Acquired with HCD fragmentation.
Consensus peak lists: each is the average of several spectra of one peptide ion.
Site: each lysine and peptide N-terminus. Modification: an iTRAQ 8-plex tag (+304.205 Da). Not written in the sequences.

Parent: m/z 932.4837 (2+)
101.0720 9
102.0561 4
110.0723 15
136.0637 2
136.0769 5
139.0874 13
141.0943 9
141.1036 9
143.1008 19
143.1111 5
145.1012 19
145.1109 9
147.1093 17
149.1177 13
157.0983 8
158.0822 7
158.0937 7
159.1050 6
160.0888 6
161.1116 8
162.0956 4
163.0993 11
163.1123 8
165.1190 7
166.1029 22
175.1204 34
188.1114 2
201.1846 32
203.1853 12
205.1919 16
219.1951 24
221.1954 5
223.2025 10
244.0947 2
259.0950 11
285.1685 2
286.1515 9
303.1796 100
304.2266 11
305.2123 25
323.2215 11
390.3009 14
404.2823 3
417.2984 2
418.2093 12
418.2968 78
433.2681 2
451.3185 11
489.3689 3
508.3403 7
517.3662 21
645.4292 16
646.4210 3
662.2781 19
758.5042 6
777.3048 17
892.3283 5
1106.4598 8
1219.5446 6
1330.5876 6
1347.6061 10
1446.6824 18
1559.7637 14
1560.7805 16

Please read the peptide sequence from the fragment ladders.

Precursor at m/z 932.4837 and 2+, hence neutral mass 1862.953 Da.

y-ion ladder, read starting at the C-terminus, from H2O plus a proton (19.018):
y1 175.1204: +156.1026 = R
y2 303.1796: +128.0592 = Q
y3 418.2093: +115.0297 = D
y5 662.2781: +244.0688 = maybe D + E, or M(+15.99) + P; order not shown
y6 777.3048: +115.0267 = D
y7 892.3283: +115.0235 = D
y9 1106.4598: +214.1315 = maybe L/I + T; order not shown
y10 1219.5446: +113.0848 = L/I
y11 1347.6061: +128.0615 = Q
y12 1446.6824: +99.0763 = V
Step from the final y ion to the whole peptide (MH+): 417.28 = L/I with the terminal +304.21

b series, read from the N-terminus, beginning at a proton (1.007):
b1 418.2968: +417.2895 = L/I with the terminal +304.21
b2 517.3662: +99.0694 = V
b3 645.4292: +128.0630 = Q
b4 758.5042: +113.0750 = L/I

From these steps alone: LVQL[214.1315 Da]DD[244.0688 Da]DQR. Each L may be isoleucine.

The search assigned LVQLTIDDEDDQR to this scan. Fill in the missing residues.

TI weighs 214.132, for the gap of 214.1315.
ED weighs 244.070, for the gap of 244.0688.
Whole peptide: calculated 1862.953 Da, measured 1862.953.

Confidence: 99%
Ion assignments: imm. Q 101.0720, imm. E 102.0561, y1-17 158.0937, y1 175.1204, internal-DQ 244.0947, y2-18 285.1685, y2-17 286.1515, y2 303.1796, intact tag 305.2123, a1 390.3009, y3 418.2093, b1 418.2968, a2 489.3689, b2 517.3662, b3 645.4292, y5 662.2781, b4 758.5042, y6 777.3048, y7 892.3283, y9 1106.4598, y10 1219.5446, y11-17 1330.5876, y11 1347.6061, y12 1446.6824